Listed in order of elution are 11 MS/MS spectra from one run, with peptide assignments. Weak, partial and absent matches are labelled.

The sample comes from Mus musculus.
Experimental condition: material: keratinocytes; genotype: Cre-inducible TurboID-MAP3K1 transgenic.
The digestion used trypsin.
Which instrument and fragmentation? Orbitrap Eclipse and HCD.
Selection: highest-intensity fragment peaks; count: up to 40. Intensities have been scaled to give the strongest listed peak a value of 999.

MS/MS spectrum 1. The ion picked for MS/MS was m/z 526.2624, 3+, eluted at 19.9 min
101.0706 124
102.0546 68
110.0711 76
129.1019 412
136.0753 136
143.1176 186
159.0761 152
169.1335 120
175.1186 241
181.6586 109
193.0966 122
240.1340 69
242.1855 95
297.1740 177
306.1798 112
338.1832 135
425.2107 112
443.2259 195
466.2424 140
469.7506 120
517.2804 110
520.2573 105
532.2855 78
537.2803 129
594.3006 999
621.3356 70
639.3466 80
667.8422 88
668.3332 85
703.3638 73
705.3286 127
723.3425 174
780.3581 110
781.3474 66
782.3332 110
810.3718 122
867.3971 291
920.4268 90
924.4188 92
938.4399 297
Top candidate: [Carbamidomethyl]-EKQPVAGSEGAQYR [possible]; E[Carbamidomethyl]KQPVAGSEGAQYR [unlikely]
Precursor neutral mass: 1575.765 Da
Peak annotations (top candidate): 101.0706 = imm. Q, 102.0546 = imm. E, 136.0753 = imm. Y, 159.0761 = a1, 175.1186 = y1, 338.1832 = y2, 425.2107 = b3-H2O, 443.2259 = b3, 466.2424 = y3, 520.2573 = prec-H2O³⁺, 537.2803 = y4, 594.3006 = y5, 621.3356 = b5-H2O, 639.3466 = b5, 705.3286 = y6-H2O, 723.3425 = y6, 810.3718 = y7, 867.3971 = y8, 920.4268 = y9-H2O, 938.4399 = y9

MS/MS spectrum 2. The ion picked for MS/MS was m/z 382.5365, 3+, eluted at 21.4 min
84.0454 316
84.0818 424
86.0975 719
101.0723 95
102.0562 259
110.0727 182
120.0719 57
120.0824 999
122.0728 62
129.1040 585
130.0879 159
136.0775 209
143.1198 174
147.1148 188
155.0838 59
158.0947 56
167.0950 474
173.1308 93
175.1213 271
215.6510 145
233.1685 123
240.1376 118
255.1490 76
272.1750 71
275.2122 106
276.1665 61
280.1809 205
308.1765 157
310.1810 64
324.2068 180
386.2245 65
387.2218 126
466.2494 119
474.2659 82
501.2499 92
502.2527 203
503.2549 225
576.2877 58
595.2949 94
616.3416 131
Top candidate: H[Carbamidomethyl]LTGEFEKK [possible]; [Carbamidomethyl]-HLTGEFEKK [unlikely]
Precursor neutral mass: 1144.588 Da
Peak annotations (top candidate): 84.0454 = imm. E-H2O, 84.0818 = imm. K-NH3, 86.0975 = imm. L/I, 102.0562 = imm. E, 110.0727 = imm. H, 120.0824 = imm. F, 129.1040 = y1-H2O, 130.0879 = y1-NH3, 147.1148 = y1, 167.0950 = a1, 275.2122 = y2, 276.1665 = y4²⁺, 280.1809 = a2, 308.1765 = b2, 466.2494 = b4, 595.2949 = b5

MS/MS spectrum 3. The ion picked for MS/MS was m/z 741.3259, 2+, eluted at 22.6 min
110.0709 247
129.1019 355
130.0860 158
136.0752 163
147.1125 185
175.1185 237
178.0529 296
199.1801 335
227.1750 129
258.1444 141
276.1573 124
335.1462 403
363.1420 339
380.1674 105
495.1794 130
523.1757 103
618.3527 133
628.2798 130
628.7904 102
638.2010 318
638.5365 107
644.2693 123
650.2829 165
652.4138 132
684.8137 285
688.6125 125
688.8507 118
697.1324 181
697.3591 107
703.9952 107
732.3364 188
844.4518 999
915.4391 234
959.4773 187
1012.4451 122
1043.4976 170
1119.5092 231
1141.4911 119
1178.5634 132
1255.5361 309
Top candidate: AN[Ammonia-loss]GHC[Carbamidomethyl]DPEIQTTR [likely]
Precursor neutral mass: 1480.637 Da
Peak annotations: 110.0709 = imm. H, 175.1185 = y1, 335.1462 = a4, 363.1420 = b4, 495.1794 = a5, 523.1757 = b5, 618.3527 = y5, 628.7904 = y10²⁺, 638.2010 = b6, 844.4518 = y7, 959.4773 = y8, 1119.5092 = y9

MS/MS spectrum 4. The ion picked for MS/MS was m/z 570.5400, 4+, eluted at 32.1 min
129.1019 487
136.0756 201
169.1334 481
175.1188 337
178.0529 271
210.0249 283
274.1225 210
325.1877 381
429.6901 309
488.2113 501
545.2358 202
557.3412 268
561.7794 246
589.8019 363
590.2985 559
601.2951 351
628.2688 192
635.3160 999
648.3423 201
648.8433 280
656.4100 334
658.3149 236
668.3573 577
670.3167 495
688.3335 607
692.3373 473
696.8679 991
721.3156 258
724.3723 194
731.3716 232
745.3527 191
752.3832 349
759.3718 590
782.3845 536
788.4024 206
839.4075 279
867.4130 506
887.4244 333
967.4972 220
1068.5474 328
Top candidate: SREDLSAQPVQTK[Carbamidomethyl]FPAYER [possible]; SREDLSAQPVQTKFPAYE[Carbamidomethyl]R [unlikely]
Precursor neutral mass: 2278.131 Da
Peak annotations (top candidate): 136.0756 = imm. Y, 175.1188 = y1, 325.1877 = int QPV, 488.2113 = b4, 589.8019 = y9-H2O²⁺, 590.2985 = y9-NH3²⁺, 601.2951 = b5, 635.3160 = y5, 648.3423 = y10²⁺, 648.8433 = y10²⁺ isotope, 670.3167 = b6-H2O, 688.3335 = b6, 696.8679 = y11²⁺, 731.3716 = y18³⁺, 752.3832 = y12-NH3²⁺, 759.3718 = b7, 782.3845 = y6, 887.4244 = b8, 967.4972 = y7, 1068.5474 = y8

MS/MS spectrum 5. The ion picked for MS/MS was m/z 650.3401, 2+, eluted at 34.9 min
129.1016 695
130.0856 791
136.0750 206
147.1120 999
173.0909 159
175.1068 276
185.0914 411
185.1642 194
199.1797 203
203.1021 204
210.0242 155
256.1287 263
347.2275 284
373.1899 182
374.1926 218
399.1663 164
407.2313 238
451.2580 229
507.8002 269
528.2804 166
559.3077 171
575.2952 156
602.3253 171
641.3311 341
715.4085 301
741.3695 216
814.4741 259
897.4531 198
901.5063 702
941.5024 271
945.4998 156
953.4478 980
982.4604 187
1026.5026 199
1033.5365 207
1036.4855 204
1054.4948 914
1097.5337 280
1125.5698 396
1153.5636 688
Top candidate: C[Pyro-carbamidomethyl]AALSVRPDTVK [likely]
Precursor neutral mass: 1298.666 Da
Peak annotations: 129.1016 = y1-H2O, 130.0856 = y1-NH3, 147.1120 = y1, 347.2275 = y3, 399.1663 = b4, 451.2580 = y8²⁺, 507.8002 = y9²⁺, 559.3077 = y5, 641.3311 = prec-H2O²⁺, 715.4085 = y6, 741.3695 = b7, 814.4741 = y7, 901.5063 = y8, 953.4478 = b9, 1026.5026 = a10, 1036.4855 = b10-H2O, 1054.4948 = b10, 1125.5698 = a11, 1153.5636 = b11

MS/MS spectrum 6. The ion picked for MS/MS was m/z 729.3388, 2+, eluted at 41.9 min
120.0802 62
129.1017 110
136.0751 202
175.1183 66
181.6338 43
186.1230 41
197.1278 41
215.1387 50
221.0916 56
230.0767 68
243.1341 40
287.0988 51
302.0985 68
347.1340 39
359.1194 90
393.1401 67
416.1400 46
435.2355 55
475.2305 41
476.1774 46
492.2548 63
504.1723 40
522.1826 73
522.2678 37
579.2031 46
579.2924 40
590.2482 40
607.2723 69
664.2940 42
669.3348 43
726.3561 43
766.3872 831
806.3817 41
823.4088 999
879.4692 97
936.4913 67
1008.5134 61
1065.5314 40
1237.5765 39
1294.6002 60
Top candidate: unknown
Precursor neutral mass: 1456.663 Da

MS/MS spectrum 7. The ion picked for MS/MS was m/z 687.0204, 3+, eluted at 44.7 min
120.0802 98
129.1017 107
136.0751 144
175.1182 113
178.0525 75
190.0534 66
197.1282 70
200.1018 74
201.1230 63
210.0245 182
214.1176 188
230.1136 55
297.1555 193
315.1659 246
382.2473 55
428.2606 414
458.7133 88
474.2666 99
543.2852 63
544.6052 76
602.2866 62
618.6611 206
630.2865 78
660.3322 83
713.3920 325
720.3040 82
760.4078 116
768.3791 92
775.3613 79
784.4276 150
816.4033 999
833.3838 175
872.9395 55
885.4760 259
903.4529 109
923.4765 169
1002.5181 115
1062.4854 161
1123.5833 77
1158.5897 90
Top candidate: VNTIPGFD[Carbamidomethyl]GVVKDADEAVR [likely]
Precursor neutral mass: 2058.039 Da
Peak annotations: 120.0802 = imm. F, 175.1182 = y1, 214.1176 = b2, 297.1555 = b3-H2O, 315.1659 = b3, 474.2666 = y4, 630.2865 = int PGFD[Carbamidomethyl]GV, 660.3322 = y6, 775.3613 = y7, 816.4033 = y15²⁺, 872.9395 = y16²⁺, 903.4529 = y8, 923.4765 = y17²⁺, 1002.5181 = y9, 1158.5897 = y11

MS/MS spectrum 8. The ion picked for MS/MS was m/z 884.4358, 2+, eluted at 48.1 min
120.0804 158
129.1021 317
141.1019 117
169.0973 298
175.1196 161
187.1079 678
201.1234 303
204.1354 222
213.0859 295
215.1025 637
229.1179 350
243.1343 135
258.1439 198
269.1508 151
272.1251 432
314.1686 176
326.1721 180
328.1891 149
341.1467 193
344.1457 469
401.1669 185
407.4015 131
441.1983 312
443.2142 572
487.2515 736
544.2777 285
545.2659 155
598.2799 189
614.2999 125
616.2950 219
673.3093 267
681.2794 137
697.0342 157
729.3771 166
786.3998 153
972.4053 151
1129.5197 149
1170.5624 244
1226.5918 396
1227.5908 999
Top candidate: VDIDVPD[Carbamidomethyl]LDIEGPEGK [unlikely]; VDIDVPDLD[Carbamidomethyl]IEGPEGK [unlikely]; VDIDVPDLDIEGPE[Carbamidomethyl]GK [unlikely]
Precursor neutral mass: 1766.857 Da
Peak annotations (top candidate): 129.1021 = y1-H2O, 187.1079 = a2, 204.1354 = y2, 215.1025 = b2, 328.1891 = b3, 341.1467 = int GPEG, 344.1457 = int DID, 401.1669 = int D[Carbamidomethyl]LD, 443.2142 = b4, 487.2515 = y5, 598.2799 = y6-H2O, 616.2950 = y6, 729.3771 = y7, 1226.5918 = y11

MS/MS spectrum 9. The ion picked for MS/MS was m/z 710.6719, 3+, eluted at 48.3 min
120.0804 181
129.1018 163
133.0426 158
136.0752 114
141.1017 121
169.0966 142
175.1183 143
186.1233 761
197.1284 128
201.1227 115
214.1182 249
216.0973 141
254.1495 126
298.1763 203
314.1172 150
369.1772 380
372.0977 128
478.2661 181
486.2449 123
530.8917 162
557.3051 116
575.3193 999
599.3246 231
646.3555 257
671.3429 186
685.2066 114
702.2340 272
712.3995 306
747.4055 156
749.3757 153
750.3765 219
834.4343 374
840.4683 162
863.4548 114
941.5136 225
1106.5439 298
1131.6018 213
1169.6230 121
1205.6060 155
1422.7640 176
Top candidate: C[Pyro-carbamidomethyl]VAC[Carbamidomethyl]NNPVTPSLSTAPPSFK [possible]
Precursor neutral mass: 2128.994 Da
Peak annotations: 120.0804 = imm. F, 129.1018 = y1-H2O, 133.0426 = imm. C(cam), 298.1763 = int PVT, 314.1172 = b3, 478.2661 = y4, 557.3051 = y5-H2O, 575.3193 = y5, 646.3555 = y6, 685.2066 = b6-NH3, 702.2340 = b6, 747.4055 = y7, 834.4343 = y8, 1131.6018 = y11

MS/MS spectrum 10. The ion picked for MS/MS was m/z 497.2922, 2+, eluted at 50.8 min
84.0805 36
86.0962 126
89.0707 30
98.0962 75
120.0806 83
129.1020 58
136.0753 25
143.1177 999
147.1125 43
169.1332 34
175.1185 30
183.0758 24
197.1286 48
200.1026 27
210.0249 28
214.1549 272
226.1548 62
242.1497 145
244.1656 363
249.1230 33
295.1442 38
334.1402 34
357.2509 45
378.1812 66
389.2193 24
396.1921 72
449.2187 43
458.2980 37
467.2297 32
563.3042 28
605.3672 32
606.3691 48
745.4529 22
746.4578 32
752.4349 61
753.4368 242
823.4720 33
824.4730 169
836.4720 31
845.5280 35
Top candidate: [Carbamidomethyl]-IAFFTLPK [probable]
Molecular formula: C50H76N10O11
Organism: Mus musculus
Precursor neutral mass: 992.570 Da
Peak annotations: 84.0805 = imm. K-NH3, 86.0962 = imm. L/I, 120.0806 = imm. F, 129.1020 = y1-H2O, 143.1177 = a1, 147.1125 = y1, 214.1549 = a2, 226.1548 = y2-H2O, 242.1497 = b2, 244.1656 = y2, 249.1230 = int FT, 295.1442 = int FF, 357.2509 = y3, 378.1812 = int FFT-H2O, 389.2193 = b3, 396.1921 = int FFT, 458.2980 = y4, 467.2297 = int AFFT, 605.3672 = y5, 752.4349 = y6, 823.4720 = y7

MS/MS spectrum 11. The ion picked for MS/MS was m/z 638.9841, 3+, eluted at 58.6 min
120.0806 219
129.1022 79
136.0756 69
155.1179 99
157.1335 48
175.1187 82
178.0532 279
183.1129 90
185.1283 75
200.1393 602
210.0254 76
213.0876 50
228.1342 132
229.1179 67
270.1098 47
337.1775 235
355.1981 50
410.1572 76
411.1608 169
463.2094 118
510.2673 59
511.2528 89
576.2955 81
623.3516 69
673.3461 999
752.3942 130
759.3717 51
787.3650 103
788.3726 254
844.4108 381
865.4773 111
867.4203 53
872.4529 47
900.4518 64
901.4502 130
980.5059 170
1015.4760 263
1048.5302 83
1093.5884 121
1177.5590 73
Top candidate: NIPN[Deamidated]GLQEFLDPLC[Carbamidomethyl]QR [probable]
Molecular formula: C83H131N23O27S
Organism: Mus musculus
Precursor neutral mass: 1913.930 Da
Peak annotations: 120.0806 = imm. F, 175.1187 = y1, 200.1393 = a2, 213.0876 = int PN[Deamidated], 228.1342 = b2, 229.1179 = int LD, 270.1098 = int PN[Deamidated]G, 337.1775 = y5²⁺, 463.2094 = y3, 511.2528 = int PN[Deamidated]GLQ, 576.2955 = y4, 673.3461 = y5, 787.3650 = y13-NH3²⁺, 788.3726 = y6, 844.4108 = y14²⁺, 867.4203 = b8, 901.4502 = y7, 1048.5302 = y8, 1177.5590 = y9